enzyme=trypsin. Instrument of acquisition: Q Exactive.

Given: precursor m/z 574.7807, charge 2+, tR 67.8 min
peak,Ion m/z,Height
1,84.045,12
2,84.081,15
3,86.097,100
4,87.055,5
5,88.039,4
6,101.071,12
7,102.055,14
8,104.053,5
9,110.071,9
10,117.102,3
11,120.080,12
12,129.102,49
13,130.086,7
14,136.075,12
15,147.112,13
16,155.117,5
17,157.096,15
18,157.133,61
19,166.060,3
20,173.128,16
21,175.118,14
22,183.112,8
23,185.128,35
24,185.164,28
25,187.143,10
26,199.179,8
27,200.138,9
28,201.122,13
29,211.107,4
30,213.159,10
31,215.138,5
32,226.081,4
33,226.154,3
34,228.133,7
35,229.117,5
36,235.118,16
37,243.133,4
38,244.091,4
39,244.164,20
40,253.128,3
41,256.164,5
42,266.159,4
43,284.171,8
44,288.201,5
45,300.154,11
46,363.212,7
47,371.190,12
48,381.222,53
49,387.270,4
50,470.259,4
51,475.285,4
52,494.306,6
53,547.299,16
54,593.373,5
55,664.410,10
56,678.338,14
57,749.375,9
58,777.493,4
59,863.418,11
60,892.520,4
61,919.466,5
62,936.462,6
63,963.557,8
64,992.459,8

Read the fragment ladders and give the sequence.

For the precursor at m/z 574.7807 in charge state 2+, the neutral mass is 1147.547 Da.

y ions, from the C-terminus, starting at water plus a proton (19.018):
y1 175.118: +156.100 = R
y2 288.201: +113.083 = L/I
y3 387.270: +99.069 = V
y4 547.299: +160.029 = C(+57.02)
y5 678.338: +131.039 = M
y6 749.375: +71.037 = A
y7 863.418: +114.043 = N
y8 992.459: +129.041 = E
What is left from the last y ion to MH+: 156.10 = a gap, perhaps R, or G + V

What the steps support is <gap 156.10>ENAMC(cam)VLR; they leave the rest open. L stands for leucine or isoleucine, which have the same mass.

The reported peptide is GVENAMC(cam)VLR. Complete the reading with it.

- GV: calculated 156.090, observed 156.10
Its calculated mass is 1147.548 Da, and the precursor gives 1147.547.

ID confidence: secure
Identified fragments: 84.045 -> imm E-H2O, 86.097 -> imm L/I, 87.055 -> imm N, 102.055 -> imm E, 104.053 -> imm M, 129.102 -> a2, 157.096 -> b2, 175.118 -> y1, 288.201 -> y2, 387.270 -> y3, 547.299 -> y4, 678.338 -> y5, 749.375 -> y6, 863.418 -> y7, 992.459 -> y8
Apparently also in the isolation window: AIADLAVIPHK/2 at m/z 574.34, with 147.112 -> y1, 185.128 -> b2, 256.164 -> b3, 284.171 -> y2, 371.190 -> b4, 381.222 -> y3, 494.306 -> y4, 593.373 -> y5, 664.410 -> y6, 777.493 -> y7, 892.520 -> y8, 963.557 -> y9